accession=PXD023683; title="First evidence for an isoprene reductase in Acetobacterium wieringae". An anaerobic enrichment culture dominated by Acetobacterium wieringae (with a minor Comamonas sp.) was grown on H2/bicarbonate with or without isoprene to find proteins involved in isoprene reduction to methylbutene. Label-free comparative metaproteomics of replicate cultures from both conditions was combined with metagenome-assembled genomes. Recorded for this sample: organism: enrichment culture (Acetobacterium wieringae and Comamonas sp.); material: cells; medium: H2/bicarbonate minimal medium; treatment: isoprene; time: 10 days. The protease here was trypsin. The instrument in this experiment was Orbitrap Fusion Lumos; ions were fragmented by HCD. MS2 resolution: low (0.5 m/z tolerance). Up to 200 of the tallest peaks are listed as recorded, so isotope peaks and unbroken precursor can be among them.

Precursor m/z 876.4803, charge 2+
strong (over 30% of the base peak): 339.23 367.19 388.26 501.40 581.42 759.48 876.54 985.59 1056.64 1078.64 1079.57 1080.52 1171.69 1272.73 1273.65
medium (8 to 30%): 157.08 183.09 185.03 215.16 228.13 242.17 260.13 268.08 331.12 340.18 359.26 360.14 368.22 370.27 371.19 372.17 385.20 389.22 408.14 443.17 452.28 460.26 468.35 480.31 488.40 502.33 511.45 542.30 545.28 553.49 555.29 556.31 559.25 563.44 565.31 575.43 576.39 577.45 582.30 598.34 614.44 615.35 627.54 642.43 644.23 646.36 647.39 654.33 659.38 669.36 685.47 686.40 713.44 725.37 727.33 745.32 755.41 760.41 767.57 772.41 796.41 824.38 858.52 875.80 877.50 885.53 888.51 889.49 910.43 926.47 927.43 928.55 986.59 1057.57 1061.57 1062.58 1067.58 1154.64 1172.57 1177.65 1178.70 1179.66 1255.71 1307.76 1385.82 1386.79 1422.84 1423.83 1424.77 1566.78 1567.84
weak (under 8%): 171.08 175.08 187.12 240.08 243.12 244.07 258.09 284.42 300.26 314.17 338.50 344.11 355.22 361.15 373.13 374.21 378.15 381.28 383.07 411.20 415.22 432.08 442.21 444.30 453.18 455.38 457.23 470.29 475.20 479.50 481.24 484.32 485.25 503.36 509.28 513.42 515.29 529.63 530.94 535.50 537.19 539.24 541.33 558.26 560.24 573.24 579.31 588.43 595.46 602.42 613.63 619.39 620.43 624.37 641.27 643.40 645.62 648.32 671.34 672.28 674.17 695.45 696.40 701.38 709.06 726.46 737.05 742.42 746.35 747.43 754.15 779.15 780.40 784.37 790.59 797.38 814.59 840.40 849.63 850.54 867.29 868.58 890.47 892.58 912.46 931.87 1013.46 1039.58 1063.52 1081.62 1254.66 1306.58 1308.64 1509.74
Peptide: [-17.0265]-QGVVITDAGNEALIQLK
Chance of being right: 0.99
Monoisotopic mass: 1750.9465 Da; Precursor mass error: -0.3 ppm; Bond coverage: 13 of 16; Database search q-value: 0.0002
Matched peaks:
1272.73,y12
367.19,b4
339.23,a4
1273.65,y12 13C
1171.69,y11
501.40,y4
388.26,y3
581.42,b6
985.59,y9
1056.64,y10
480.31,b5
452.28,a5
1067.58,b11
1172.57,y11 13C
1057.57,y10 13C
614.44,y5
685.47,y6
260.13,y2
563.44,b6-H2O
986.59,y9 13C
368.22,b4 13C
1385.82,y13
370.27,y3-H2O
928.55,y8
767.57,b8
1386.79,y13 13C
582.30,b6 13C
268.08,b3
686.40,y6 13C
502.33,y4 13C
824.38,b9
1255.71,y12-NH3
1154.64,y11-NH3
1254.66,y12-H2O
696.40,b7
240.08,a3
814.59,y7
481.24,b5 13C